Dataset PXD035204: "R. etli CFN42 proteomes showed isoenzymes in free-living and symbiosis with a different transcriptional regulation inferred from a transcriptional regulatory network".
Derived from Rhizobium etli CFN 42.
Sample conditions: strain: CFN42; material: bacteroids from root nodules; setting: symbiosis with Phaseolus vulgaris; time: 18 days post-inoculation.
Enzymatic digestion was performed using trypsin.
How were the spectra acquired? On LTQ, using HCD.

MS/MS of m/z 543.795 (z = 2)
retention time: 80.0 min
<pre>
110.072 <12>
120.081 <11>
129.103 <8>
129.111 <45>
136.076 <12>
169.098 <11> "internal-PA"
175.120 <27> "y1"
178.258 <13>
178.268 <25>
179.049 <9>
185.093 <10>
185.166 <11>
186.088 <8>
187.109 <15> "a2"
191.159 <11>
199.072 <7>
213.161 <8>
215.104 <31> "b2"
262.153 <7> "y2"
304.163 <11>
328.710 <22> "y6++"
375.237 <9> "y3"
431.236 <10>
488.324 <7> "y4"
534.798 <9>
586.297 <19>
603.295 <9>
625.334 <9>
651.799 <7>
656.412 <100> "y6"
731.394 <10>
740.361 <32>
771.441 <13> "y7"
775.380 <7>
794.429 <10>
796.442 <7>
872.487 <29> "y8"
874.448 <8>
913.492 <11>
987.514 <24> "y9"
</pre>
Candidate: VDTDPALLSR (99%)
Modified residues: none
Chemical formula: C46H79N13O17
Theoretical neutral mass: 1085.5717 Da
Backbone bonds with an ion: 8 of 9
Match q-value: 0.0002
Precursor neutral mass: 1085.575 Da